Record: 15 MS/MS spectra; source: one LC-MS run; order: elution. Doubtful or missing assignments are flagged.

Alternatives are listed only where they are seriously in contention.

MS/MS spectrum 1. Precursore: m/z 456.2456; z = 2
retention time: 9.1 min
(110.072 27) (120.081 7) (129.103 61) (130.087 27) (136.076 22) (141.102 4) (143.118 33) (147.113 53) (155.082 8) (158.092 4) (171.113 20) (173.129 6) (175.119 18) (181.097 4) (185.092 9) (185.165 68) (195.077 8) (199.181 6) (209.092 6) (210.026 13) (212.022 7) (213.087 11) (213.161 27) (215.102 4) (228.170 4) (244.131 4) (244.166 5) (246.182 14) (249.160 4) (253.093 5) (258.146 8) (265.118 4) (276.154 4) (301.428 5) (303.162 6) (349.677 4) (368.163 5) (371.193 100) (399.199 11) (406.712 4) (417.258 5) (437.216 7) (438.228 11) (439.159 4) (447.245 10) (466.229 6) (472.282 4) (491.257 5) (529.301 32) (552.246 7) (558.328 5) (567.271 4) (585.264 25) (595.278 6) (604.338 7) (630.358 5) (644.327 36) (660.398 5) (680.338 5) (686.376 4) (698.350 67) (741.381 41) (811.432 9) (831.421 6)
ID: VAPDGPVEK 0.99
Assigned peaks: 129.103 y1-H2O, 130.087 y1-NH3, 143.118 a2, 147.113 y1, 171.113 b2, 258.146 y2-H2O, 276.154 y2, 371.193 y7(2+), 406.712 y8(2+), 447.245 precursor-H2O(2+), 466.229 int PDGPV, 472.282 y4, 529.301 y5, 595.278 int PDGPVE, 644.327 y6, 741.381 y7

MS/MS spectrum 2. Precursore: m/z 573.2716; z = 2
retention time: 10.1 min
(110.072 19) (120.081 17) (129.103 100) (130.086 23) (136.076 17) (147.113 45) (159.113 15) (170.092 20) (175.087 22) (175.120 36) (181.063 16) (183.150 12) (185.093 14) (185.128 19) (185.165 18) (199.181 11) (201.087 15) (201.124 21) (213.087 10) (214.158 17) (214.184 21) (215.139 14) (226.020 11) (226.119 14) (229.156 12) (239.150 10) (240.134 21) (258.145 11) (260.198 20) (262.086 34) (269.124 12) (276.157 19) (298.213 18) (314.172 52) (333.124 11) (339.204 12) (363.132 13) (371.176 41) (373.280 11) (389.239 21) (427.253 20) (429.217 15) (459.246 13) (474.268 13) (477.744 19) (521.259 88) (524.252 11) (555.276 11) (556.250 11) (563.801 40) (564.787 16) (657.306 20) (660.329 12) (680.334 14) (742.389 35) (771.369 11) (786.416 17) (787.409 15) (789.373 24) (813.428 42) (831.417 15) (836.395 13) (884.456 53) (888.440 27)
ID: NM[+15.9949]AANNERPI 0.50
Assigned peaks: 229.156 y2, 262.086 b2, 269.124 b3-CH4SO, 333.124 b3, 742.389 y6, 813.428 y7, 884.456 y8

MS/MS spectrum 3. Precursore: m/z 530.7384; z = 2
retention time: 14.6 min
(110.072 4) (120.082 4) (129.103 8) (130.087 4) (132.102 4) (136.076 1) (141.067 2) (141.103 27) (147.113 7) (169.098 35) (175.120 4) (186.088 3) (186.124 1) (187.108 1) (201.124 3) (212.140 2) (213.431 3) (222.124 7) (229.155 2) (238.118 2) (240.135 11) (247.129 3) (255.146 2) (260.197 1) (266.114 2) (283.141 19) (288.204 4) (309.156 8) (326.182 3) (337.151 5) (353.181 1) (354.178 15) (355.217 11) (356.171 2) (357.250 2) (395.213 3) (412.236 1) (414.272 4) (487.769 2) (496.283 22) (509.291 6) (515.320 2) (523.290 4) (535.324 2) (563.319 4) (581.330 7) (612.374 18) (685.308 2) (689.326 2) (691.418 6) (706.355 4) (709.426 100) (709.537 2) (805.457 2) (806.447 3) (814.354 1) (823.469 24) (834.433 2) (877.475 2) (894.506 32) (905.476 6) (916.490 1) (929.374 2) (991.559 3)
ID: FAHTNNEDL 0.50
Assigned peaks: 110.072 imm. H, 120.082 imm. F, 132.102 y1, 247.129 y2, 356.171 b3, 685.308 b6, 814.354 b7, 929.374 b8

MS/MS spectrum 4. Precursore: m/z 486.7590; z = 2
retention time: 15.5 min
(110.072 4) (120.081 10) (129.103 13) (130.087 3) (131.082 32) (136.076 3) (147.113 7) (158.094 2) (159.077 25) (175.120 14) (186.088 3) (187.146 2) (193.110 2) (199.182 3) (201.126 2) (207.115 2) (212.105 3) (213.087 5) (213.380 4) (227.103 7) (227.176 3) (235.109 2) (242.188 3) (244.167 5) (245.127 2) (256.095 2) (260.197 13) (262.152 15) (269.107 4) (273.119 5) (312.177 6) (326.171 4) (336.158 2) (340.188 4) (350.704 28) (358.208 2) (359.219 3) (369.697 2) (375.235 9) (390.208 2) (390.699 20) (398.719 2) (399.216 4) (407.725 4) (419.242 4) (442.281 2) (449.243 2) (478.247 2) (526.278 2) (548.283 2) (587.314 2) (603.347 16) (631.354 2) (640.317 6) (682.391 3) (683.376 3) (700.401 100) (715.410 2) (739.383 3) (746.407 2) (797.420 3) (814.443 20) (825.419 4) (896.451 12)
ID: SANPDLISR 0.99
Assigned peaks: 131.082 a2, 158.094 y1-NH3, 159.077 b2, 175.120 y1, 186.088 int AN, 199.182 int LI-CO, 201.126 int IS, 212.105 int NP, 213.087 int PD, 227.176 int LI, 245.127 a3, 256.095 b3-NH3, 262.152 y2, 273.119 b3, 326.171 int PDL, 350.704 y6(2+), 358.208 y3-NH3, 375.235 y3, 398.719 y7-H2O(2+), 399.216 y7-NH3(2+), 407.725 y7(2+), 478.247 precursor-NH3(2+), 603.347 y5, 682.391 y6-H2O, 683.376 y6-NH3, 700.401 y6, 797.420 y7-NH3, 814.443 y7

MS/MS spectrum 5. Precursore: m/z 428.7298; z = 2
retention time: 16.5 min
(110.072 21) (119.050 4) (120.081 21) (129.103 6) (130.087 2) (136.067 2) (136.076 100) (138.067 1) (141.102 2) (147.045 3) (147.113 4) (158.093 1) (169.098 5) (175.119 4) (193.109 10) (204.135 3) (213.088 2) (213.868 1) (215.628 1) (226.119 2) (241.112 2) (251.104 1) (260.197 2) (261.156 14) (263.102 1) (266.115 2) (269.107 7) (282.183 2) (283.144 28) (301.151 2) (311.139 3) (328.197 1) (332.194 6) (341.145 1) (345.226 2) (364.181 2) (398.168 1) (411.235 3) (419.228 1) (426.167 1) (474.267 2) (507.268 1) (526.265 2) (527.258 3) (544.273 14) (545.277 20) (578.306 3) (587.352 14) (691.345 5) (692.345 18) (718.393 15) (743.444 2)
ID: HMLELGR isolated at M+1 0.99
Assigned peaks: 110.072 imm. H, 158.093 y1-NH3, 175.119 y1, 241.112 a2, 269.107 b2, 328.197 y3-NH3, 345.226 y3, 364.181 b3-H2O, 419.228 precursor-H2O(2+), 474.267 y4, 587.352 y5, 718.393 y6

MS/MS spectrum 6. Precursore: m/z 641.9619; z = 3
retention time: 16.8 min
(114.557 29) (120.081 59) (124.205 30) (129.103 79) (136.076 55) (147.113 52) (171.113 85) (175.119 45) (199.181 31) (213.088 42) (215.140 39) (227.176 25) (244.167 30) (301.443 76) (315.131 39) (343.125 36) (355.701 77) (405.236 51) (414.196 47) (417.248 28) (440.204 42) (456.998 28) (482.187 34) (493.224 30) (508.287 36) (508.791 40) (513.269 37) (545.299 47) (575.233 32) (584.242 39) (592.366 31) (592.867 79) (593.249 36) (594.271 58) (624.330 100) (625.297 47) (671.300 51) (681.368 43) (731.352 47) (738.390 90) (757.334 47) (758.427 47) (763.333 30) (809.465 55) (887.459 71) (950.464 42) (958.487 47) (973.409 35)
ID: RVPEAAGGPDTDYTNM[+15.9949]GR isolated at M+1 0.90
Assigned peaks: 136.076 imm. Y, 175.119 y1, 493.224 y4, 584.242 y10-H2O(2+), 593.249 y10(2+), 594.271 y5, 681.368 b7, 738.390 b8, 757.334 y6, 950.464 b10, 973.409 y8

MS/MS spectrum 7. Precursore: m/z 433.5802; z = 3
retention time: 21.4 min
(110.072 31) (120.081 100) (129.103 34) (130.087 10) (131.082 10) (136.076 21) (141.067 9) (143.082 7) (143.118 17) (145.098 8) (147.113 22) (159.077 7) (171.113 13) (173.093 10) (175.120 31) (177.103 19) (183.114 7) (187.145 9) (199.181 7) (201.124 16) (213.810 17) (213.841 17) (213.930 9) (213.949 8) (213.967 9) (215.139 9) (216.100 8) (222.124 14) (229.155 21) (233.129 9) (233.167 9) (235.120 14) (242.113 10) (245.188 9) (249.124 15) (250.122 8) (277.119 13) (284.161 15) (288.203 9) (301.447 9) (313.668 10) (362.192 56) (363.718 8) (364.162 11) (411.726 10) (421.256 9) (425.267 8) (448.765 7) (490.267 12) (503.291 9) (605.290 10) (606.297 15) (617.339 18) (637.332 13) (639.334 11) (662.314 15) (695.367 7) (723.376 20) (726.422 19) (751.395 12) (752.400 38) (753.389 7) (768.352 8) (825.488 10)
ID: GTTAAAVTTVHLR isolated at M+1 0.99
Assigned peaks: 110.072 imm. H, 131.082 a2, 141.067 b2-H2O, 159.077 b2, 175.120 y1, 242.113 b3-H2O, 288.203 y2, 363.718 y6(2+), 425.267 y3, 448.765 y8(2+), 726.422 y6, 825.488 y7

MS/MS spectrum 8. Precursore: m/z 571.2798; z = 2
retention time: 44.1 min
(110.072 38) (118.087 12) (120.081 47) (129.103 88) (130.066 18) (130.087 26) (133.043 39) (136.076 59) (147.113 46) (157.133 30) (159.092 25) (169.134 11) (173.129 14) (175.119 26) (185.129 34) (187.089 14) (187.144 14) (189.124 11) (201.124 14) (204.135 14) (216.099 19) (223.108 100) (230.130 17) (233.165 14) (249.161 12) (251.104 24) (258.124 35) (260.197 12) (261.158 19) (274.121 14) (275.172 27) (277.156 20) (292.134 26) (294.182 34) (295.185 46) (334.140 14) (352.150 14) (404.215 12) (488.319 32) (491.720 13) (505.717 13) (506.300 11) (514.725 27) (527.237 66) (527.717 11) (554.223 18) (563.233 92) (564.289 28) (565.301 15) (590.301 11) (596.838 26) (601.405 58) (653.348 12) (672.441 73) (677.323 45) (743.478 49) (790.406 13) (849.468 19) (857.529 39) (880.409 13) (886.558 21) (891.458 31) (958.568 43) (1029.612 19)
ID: SYTISWE[+57.0215]AK 0.55
Assigned peaks: 129.103 y1-H2O, 130.087 y1-NH3, 136.076 imm. Y, 147.113 y1, 159.092 imm. W, 201.124 y2-NH3, 223.108 a2, 251.104 b2, 334.140 b3-H2O, 352.150 b3, 404.215 y3, 590.301 y4, 677.323 y5, 790.406 y6, 891.458 y7

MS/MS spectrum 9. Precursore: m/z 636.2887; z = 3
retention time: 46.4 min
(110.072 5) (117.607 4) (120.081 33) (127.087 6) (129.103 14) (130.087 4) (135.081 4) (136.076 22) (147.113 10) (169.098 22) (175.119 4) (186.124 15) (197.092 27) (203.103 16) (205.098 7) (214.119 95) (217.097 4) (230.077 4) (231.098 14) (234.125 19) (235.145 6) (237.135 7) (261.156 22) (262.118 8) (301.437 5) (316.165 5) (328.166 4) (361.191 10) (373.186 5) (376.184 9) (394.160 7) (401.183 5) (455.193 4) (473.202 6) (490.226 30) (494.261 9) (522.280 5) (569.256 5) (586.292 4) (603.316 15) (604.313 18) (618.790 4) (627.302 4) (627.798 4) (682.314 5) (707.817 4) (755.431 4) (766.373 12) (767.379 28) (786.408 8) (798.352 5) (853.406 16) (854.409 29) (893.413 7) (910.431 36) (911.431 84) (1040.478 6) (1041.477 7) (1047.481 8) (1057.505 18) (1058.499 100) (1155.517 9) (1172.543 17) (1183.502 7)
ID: TEYVYGFGETEHPSYK 0.90
Assigned peaks: 110.072 imm. H, 120.081 imm. F, 129.103 y1-H2O, 130.087 y1-NH3, 136.076 imm. Y, 147.113 y1, 203.103 a2, 231.098 b2, 316.165 y5(2+), 394.160 b3, 494.261 y4, 707.817 y12(2+), 1047.481 y9

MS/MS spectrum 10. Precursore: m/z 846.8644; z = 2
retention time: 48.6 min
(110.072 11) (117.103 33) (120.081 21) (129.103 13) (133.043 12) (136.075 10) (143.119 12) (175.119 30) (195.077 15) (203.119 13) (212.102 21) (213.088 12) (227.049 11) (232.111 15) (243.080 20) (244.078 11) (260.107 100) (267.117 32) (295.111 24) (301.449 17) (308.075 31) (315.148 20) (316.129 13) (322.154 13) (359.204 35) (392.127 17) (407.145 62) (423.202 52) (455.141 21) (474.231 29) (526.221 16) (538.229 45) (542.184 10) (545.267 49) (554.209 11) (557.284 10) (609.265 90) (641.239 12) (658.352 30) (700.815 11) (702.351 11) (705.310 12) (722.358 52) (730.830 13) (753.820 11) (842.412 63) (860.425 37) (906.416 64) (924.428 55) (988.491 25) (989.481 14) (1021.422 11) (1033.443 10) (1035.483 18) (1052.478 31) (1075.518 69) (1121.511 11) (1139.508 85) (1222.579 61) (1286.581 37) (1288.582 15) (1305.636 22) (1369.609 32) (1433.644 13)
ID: VC[+57.0215]M[+15.9949]FSQW[+31.9898]IADTMR 0.50 / VC[+57.0215]M[+15.9949]FSQWIADTM[+31.9898]R 0.35
Assigned peaks under the best match: 120.081 imm. F, 133.043 imm. C(cam), 175.119 y1, 232.111 a2, 260.107 b2, 407.145 b3, 455.141 int C[+57.0215]M[+15.9949]F, 554.209 b4, 641.239 b5, 906.416 y7-H2O, 924.428 y7, 1052.478 y8, 1121.511 y9-H2O, 1139.508 y9, 1286.581 y10, 1433.644 y11

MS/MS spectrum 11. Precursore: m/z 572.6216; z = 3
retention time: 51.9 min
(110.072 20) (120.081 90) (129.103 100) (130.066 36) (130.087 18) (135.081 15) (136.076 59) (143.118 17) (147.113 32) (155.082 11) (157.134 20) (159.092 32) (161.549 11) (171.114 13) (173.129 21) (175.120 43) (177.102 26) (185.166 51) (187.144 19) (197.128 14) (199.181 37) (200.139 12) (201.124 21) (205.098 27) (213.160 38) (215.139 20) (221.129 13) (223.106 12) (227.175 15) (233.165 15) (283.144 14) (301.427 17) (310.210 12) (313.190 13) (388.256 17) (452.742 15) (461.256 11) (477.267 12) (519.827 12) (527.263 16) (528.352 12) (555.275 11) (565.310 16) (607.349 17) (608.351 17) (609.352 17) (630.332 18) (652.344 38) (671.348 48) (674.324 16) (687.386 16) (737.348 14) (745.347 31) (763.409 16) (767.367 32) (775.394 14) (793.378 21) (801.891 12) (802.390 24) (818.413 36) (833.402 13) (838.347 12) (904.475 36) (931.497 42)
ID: IIVH[+57.0215]ENWDSYNIR 0.50 / IIVHE[+57.0215]NWDSYNIR 0.20
Assigned peaks under the best match: 110.072 imm. H, 136.076 imm. Y, 159.092 imm. W, 175.120 y1, 199.181 a2, 227.175 b2, 565.310 y4, 652.344 y5, 745.347 y11(2+), 763.409 b6, 767.367 y6, 793.378 y12-NH3(2+), 801.891 y12(2+)

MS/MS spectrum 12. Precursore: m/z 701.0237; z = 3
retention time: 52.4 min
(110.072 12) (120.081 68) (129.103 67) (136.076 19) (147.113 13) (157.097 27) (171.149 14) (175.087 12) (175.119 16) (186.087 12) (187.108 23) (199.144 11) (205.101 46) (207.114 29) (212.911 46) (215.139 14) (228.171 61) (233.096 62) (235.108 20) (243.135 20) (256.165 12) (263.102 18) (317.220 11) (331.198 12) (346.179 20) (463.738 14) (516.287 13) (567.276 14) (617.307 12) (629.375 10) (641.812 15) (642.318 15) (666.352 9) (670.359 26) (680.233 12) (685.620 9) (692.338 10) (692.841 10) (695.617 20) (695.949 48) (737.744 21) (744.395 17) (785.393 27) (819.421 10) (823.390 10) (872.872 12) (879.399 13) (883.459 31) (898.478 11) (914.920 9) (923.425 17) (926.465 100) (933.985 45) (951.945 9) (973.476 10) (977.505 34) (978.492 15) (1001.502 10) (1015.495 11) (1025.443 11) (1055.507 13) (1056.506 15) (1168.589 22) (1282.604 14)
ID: FSTGANRPGIW[+15.9949]IDTGIHSR 0.25 / FSTGANRPGIW[+15.9949]IDTGLHSR 0.25 / FSTGANRP[+15.9949]GIWIDTGIHSR 0.20
Assigned peaks under the best match: 110.072 imm. H, 120.081 imm. F, 175.119 y1, 207.114 a2, 235.108 b2, 670.359 y6, 785.393 y7, 819.421 y14(2+), 883.459 y16(2+), 898.478 y8, 933.985 y17(2+), 977.505 y18(2+), 1001.502 b10

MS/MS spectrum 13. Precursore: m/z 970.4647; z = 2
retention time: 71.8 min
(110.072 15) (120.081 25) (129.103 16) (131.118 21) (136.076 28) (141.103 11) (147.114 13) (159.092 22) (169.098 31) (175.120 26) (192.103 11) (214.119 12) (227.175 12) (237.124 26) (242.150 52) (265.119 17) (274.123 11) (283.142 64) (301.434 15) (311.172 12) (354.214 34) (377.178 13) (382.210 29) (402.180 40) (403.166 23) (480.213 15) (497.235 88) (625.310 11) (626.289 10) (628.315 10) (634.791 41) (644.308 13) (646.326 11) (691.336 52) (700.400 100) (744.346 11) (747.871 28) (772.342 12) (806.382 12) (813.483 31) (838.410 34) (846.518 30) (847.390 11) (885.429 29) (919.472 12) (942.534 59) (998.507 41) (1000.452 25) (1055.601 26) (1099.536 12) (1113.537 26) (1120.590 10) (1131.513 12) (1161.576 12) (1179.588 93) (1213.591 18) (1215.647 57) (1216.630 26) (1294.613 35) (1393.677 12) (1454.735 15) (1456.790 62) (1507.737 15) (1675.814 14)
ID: YTPANVDPYLC[+57.0215]THLIY 0.90
Assigned peaks: 110.072 imm. H, 136.076 imm. Y, 237.124 a2, 265.119 b2, 283.142 int PAN, 382.210 int PANV, 497.235 int PANVD, 628.315 b6-H2O, 646.326 b6, 772.342 int PYLC[+57.0215]TH, 806.382 y6, 838.410 y14(2+), 919.472 y7, 1161.576 y9-H2O, 1179.588 y9, 1294.613 y10, 1393.677 y11, 1507.737 y12, 1675.814 y14

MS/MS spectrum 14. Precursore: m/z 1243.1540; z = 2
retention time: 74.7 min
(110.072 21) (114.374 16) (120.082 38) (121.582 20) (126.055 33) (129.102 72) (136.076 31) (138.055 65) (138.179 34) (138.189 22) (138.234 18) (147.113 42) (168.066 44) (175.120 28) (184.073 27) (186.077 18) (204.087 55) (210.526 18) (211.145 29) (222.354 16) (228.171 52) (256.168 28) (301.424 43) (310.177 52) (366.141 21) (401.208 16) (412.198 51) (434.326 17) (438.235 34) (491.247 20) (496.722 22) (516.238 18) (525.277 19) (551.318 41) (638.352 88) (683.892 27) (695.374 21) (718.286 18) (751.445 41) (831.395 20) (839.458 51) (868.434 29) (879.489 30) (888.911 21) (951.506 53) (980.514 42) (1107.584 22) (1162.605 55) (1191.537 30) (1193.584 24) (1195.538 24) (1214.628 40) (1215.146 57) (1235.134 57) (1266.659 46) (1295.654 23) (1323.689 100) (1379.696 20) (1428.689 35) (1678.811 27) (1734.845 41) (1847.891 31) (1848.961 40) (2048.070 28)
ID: VVGGVD[+57.0215]VRPNSWPWQISLQYK 0.50
Assigned peaks: 129.102 y1-H2O, 136.076 imm. Y, 147.113 y1, 228.171 a3, 256.168 b3, 310.177 y2, 412.198 int PWQ, 438.235 y3, 525.277 int D[+57.0215]VRP, 551.318 y4, 638.352 y5, 751.445 y6, 839.458 b8, 879.489 y7, 951.506 y15(2+), 1162.605 y9, 1323.689 b12, 1734.845 b15, 2048.070 b18

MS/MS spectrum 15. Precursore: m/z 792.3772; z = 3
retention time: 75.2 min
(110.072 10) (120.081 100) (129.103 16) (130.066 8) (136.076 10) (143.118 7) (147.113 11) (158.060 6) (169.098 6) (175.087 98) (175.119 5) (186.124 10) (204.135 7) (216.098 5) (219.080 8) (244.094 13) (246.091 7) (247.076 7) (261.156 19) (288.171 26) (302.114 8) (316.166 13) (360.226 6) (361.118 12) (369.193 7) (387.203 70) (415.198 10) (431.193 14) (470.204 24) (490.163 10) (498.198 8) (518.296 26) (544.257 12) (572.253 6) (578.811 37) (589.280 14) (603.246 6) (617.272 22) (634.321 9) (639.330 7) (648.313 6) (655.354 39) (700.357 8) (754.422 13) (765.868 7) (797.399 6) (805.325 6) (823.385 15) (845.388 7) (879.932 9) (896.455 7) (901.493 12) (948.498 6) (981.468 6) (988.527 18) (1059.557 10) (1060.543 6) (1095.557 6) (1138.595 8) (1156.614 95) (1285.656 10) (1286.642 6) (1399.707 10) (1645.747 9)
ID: FD[-18.0106]GLW[+15.9949]IDMNEPASFVHGTVGGK 0.90
Assigned peaks: 110.072 imm. H, 120.081 imm. F, 129.103 y1-H2O, 147.113 y1, 169.098 int PA, 186.124 y2-H2O, 204.135 y2, 216.098 int NE-CO, 219.080 int DM-CO, 244.094 int NE, 246.091 int MN, 247.076 int DM, 261.156 y3, 288.171 int LW[+15.9949]-CO, 302.114 b3, 316.166 int LW[+15.9949], 360.226 y4, 361.118 int DMN, 387.203 a4, 415.198 b4, 431.193 int W[+15.9949]ID, 470.204 int D[-18.0106]GLW[+15.9949], 490.163 int DMNE, 518.296 y6, 578.811 y12(2+), 589.280 a5, 617.272 b5, 634.321 y13-H2O(2+), 639.330 int PASFVH, 655.354 y7, 700.357 y14(2+), 754.422 y8, 765.868 y15(2+), 823.385 y16(2+), 845.388 b7, 879.932 y17(2+), 901.493 y9, 988.527 y10, 1059.557 y11, 1138.595 y12-H2O, 1156.614 y12, 1285.656 y13, 1399.707 y14, 1645.747 y16

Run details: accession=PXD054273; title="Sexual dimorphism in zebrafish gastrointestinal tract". Origin (species): Danio rerio. The sample: material: gastrointestinal tract. Cleaved with trypsin. These are HCD spectra acquired on Q Exactive HF.